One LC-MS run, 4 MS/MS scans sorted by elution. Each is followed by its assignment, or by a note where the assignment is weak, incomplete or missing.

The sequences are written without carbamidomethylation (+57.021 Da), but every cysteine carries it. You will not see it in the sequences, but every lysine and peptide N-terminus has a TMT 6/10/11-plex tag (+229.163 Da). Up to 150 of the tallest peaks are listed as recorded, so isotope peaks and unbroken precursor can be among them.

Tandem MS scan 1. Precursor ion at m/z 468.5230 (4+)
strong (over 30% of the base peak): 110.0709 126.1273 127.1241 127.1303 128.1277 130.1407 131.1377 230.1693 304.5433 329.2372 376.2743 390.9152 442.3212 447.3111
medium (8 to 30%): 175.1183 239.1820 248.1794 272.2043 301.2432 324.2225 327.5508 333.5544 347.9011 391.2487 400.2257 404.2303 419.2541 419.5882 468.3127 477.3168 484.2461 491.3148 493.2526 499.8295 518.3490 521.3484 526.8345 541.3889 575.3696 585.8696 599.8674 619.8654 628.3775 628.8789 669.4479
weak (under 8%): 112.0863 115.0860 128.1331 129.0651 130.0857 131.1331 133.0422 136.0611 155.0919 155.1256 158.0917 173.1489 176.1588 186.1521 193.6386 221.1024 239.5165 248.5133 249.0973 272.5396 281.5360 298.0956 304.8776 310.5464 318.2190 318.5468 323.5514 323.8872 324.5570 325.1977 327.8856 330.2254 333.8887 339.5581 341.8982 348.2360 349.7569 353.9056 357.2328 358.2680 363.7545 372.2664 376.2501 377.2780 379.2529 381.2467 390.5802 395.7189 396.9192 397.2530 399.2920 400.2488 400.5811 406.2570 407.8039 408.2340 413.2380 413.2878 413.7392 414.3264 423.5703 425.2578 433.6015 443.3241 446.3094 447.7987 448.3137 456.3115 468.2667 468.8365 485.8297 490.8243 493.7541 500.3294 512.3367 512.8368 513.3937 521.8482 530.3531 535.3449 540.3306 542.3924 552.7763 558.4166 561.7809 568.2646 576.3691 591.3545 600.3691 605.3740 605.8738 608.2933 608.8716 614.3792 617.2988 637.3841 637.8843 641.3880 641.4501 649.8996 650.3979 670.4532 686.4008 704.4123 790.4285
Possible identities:
1. RKVS[Phospho]SAEGAAK (0.90)
2. RKVSS[Phospho]AEGAAK (0.05)
The peaks do not settle the modification site.
Identified fragments for the first candidate: 112.0863 -> immonium R-NH3, 126.1273 -> reporter, 127.1241 -> reporter, 127.1303 -> reporter, 128.1277 -> reporter, 128.1331 -> reporter, 130.1407 -> reporter, 131.1331 -> reporter, 131.1377 -> reporter, 193.6386 -> b1^2+, 230.1693 -> cleaved tag, 281.5360 -> b3^3+, 363.7545 -> b2-NH3^2+, 372.2664 -> b2^2+, 376.2743 -> y1, 377.2780 -> y1 M+1, 413.2878 -> b3-NH3^2+, 447.3111 -> y2, 448.3137 -> y2 M+1, 456.3115 -> b4-H3PO4^2+, 499.8295 -> b5-H3PO4^2+, 500.3294 -> b5-H3PO4^2+ M+1, 518.3490 -> y3, 535.3449 -> b6-H3PO4^2+, 575.3696 -> y4, 576.3691 -> y4 M+1, 599.8674 -> b7-H3PO4^2+, 600.3691 -> b7-H3PO4^2+ M+1, 628.3775 -> b8-H3PO4^2+, 628.8789 -> b8-H3PO4^2+ M+1, 686.4008 -> y5-H2O, 704.4123 -> y5

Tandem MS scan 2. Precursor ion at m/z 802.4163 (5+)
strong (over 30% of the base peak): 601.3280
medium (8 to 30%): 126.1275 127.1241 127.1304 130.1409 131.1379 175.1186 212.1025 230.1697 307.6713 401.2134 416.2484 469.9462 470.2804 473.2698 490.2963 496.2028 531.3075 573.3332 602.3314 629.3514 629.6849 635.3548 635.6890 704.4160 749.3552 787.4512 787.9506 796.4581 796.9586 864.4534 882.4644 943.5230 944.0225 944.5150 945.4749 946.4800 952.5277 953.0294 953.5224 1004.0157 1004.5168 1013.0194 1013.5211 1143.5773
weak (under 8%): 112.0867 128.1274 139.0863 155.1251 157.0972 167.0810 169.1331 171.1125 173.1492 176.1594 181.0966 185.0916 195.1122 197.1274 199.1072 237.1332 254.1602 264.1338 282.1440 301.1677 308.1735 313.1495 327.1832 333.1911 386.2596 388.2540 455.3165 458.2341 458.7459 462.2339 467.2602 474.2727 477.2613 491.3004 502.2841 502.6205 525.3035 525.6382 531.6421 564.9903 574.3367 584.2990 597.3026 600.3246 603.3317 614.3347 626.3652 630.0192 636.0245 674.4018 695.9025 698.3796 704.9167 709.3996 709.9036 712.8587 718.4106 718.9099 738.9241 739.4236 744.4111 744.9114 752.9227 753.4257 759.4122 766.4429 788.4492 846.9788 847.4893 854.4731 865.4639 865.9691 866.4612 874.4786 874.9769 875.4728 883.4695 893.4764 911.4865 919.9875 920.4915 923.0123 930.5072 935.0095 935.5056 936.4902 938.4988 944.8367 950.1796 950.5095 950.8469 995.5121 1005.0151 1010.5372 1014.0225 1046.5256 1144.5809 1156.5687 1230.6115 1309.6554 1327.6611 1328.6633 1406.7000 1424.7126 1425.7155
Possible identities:
1. WGQPPSPTPVPRPPDADPNTPS[Phospho]PKPLEGRPER (0.70)
2. WGQPPSPTPVPRPPDADPNT[Phospho]PSPKPLEGRPER (0.15)
3. WGQPPSPT[Phospho]PVPRPPDADPNTPSPKPLEGRPER (0.05)
The peaks do not settle the modification site.
Identified fragments for the first candidate: 112.0867 -> immonium R-NH3, 126.1275 -> reporter, 127.1241 -> reporter, 127.1304 -> reporter, 128.1274 -> reporter, 130.1409 -> reporter, 131.1379 -> reporter, 157.0972 -> int(PS-CO), 167.0810 -> int(PS-H2O), 169.1331 -> int(PV-CO), 171.1125 -> int(PT-CO), 175.1186 -> y1, 181.0966 -> int(PT-H2O), 185.0916 -> int(PS), 195.1122 -> int(PP), 197.1274 -> int(PV), 199.1072 -> int(PT), 212.1025 -> int(PN), 230.1697 -> cleaved tag, 254.1602 -> int(PR), 264.1338 -> int(PPS-H2O), 282.1440 -> int(PPS), 307.6713 -> y5^2+, 308.1735 -> y5^2+ M+1, 313.1495 -> int(PNT), 388.2540 -> a1, 401.2134 -> y3, 416.2484 -> b1, 455.3165 -> int(PK), 469.9462 -> y10^3+, 470.2804 -> y10^3+ M+1, 473.2698 -> b2, 474.2727 -> b2 M+1, 477.2613 -> y8^2+, 496.2028 -> int(PPDAD), 573.3332 -> a3, 574.3367 -> a3 M+1, 584.2990 -> b3-NH3, 597.3026 -> y5-NH3, 601.3280 -> b3, 602.3314 -> b3 M+1, 603.3317 -> b3 M+2, 614.3347 -> y5, 695.9025 -> y10-NH3^2+, 698.3796 -> b4, 704.4160 -> y10^2+, 704.9167 -> y10^2+ M+1, 738.9241 -> y11-H3PO4^2+, 739.4236 -> y11-H3PO4^2+ M+1, 787.4512 -> y12-H3PO4^2+, 787.9506 -> y12-H3PO4^2+ M+1, 788.4492 -> y12-H3PO4^2+ M+2, 854.4731 -> a6, 864.4534 -> b6-H2O, 865.4639 -> b6-H2O M+1, 866.4612 -> b6-H2O M+2, 882.4644 -> b6, 883.4695 -> b6 M+1, 919.9875 -> b15^2+, 920.4915 -> b15^2+ M+1, 936.4902 -> y8-NH3, 943.5230 -> y15-H3PO4^2+, 944.0225 -> y15-H3PO4^2+ M+1, 1004.0157 -> b17-H2O^2+, 1004.5168 -> b17-H2O^2+ M+1, 1005.0151 -> b17-H2O^2+ M+2, 1013.0194 -> b17^2+, 1013.5211 -> b17^2+ M+1, 1014.0225 -> b17^2+ M+2, 1309.6554 -> y21-NH3^2+

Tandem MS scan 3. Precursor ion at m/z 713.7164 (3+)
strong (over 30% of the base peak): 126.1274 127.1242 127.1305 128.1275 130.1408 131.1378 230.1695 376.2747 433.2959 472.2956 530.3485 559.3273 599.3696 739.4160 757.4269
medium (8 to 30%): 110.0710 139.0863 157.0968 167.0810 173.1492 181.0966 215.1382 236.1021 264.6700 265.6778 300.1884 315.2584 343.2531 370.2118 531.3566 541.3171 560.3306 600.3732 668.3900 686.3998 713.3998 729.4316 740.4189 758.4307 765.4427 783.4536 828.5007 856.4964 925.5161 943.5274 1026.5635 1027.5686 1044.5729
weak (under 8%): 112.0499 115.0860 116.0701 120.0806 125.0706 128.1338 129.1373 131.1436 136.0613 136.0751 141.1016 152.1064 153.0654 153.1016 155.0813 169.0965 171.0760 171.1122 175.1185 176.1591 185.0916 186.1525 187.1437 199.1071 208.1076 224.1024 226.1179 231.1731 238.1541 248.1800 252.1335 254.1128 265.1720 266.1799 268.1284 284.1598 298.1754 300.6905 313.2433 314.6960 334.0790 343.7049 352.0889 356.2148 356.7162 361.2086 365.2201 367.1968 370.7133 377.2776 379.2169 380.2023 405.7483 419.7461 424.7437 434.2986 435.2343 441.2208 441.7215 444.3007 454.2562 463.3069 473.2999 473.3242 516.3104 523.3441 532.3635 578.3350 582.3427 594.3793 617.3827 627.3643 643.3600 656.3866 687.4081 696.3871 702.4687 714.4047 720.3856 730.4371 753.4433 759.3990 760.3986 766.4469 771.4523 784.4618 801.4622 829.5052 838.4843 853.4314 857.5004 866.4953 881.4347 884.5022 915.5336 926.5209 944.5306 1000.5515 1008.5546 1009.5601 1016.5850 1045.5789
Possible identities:
1. LESPTVSTLTPSS[Phospho]PGK (0.90)
2. LESPTVSTLTPS[Phospho]SPGK (0.05)
The peaks do not settle the modification site.
Identified fragments for the first candidate: 126.1274 -> reporter, 127.1242 -> reporter, 127.1305 -> reporter, 128.1275 -> reporter, 128.1338 -> reporter, 129.1373 -> reporter, 130.1408 -> reporter, 131.1378 -> reporter, 131.1436 -> reporter, 155.0813 -> int(PG), 157.0968 -> int(SP-CO), 167.0810 -> int(SP-H2O), 171.1122 -> int(PT-CO), 181.0966 -> int(PT-H2O), 185.0916 -> int(SP), 187.1437 -> int(TL-CO), 199.1071 -> int(PT), 215.1382 -> int(TL), 230.1695 -> cleaved tag, 231.1731 -> cleaved tag M+1, 265.6778 -> y3^2+, 266.1799 -> y3^2+ M+1, 298.1754 -> int(PTV), 300.1884 -> y4-H3PO4^2+, 300.6905 -> y4-H3PO4^2+ M+1, 315.2584 -> a1, 334.0790 -> int(PSS[Phospho]-H2O), 343.2531 -> b1, 343.7049 -> y5-H3PO4^2+, 352.0889 -> int(PSS[Phospho]), 376.2747 -> y1, 377.2776 -> y1 M+1, 433.2959 -> y2, 434.2986 -> y2 M+1, 441.2208 -> y6^2+, 441.7215 -> y6^2+ M+1, 444.3007 -> a2, 472.2956 -> b2, 473.2999 -> b2 M+1, 530.3485 -> y3, 531.3566 -> y3 M+1, 532.3635 -> y3 M+2, 541.3171 -> b3-H2O, 559.3273 -> b3, 560.3306 -> b3 M+1, 599.3696 -> y4-H3PO4, 600.3732 -> y4-H3PO4 M+1, 686.3998 -> y5-H3PO4, 687.4081 -> y5-H3PO4 M+1, 729.4316 -> a5, 730.4371 -> a5 M+1, 739.4160 -> b5-H2O, 740.4189 -> b5-H2O M+1, 757.4269 -> b5, 758.4307 -> b5 M+1, 783.4536 -> y6-H3PO4, 784.4618 -> y6-H3PO4 M+1, 828.5007 -> a6, 829.5052 -> a6 M+1, 838.4843 -> b6-H2O, 856.4964 -> b6, 857.5004 -> b6 M+1, 881.4347 -> y6, 884.5022 -> y7-H3PO4, 915.5336 -> a7, 925.5161 -> b7-H2O, 926.5209 -> b7-H2O M+1, 943.5274 -> b7, 944.5306 -> b7 M+1, 1016.5850 -> a8, 1026.5635 -> b8-H2O, 1027.5686 -> b8-H2O M+1, 1044.5729 -> b8, 1045.5789 -> b8 M+1

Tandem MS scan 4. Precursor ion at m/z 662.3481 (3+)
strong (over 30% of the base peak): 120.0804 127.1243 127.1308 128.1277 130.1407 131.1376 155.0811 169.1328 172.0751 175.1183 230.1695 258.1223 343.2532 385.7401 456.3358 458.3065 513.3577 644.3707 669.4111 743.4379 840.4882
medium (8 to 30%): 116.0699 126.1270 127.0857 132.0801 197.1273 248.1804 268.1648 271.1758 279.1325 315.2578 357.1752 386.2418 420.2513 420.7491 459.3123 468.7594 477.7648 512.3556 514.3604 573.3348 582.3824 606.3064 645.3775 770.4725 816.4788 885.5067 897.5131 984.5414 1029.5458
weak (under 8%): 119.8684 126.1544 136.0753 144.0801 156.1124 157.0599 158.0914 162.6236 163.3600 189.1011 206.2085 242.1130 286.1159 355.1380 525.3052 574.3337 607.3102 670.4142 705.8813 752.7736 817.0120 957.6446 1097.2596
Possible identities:
1. LLGS[Phospho]SFSSGPVADGIIR (0.55)
2. LLGSS[Phospho]FSSGPVADGIIR (0.30)
3. LLGSSFS[Phospho]SGPVADGIIR (0.15)
The peaks do not settle the modification site.
Identified fragments for the first candidate: 120.0804 -> immonium F, 126.1270 -> reporter, 127.0857 -> int(GP-CO), 127.1243 -> reporter, 127.1308 -> reporter, 128.1277 -> reporter, 130.1407 -> reporter, 131.1376 -> reporter, 155.0811 -> int(GP), 158.0914 -> y1-NH3, 169.1328 -> int(PV-CO), 175.1183 -> y1, 197.1273 -> int(PV), 230.1695 -> cleaved tag, 242.1130 -> int(SGP), 268.1648 -> int(PVA), 271.1758 -> y2-NH3, 315.2578 -> a1, 343.2532 -> b1, 357.1752 -> int(ADGI), 420.7491 -> y8^2+, 456.3358 -> b2, 458.3065 -> y4, 459.3123 -> y4 M+1, 513.3577 -> b3, 514.3604 -> b3 M+1, 573.3348 -> y5, 574.3337 -> y5 M+1, 582.3824 -> b4-H3PO4, 644.3707 -> y6, 645.3775 -> y6 M+1, 669.4111 -> b5-H3PO4, 670.4142 -> b5-H3PO4 M+1, 743.4379 -> y7, 816.4788 -> b6-H3PO4, 840.4882 -> y8, 897.5131 -> y9, 984.5414 -> y10

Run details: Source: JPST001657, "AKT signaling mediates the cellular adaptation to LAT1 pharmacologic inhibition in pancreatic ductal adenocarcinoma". Species: Homo sapiens. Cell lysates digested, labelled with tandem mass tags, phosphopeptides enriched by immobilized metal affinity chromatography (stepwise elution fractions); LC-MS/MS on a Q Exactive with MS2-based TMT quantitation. Proteolysis was carried out with trypsin. The instrument used was Q Exactive.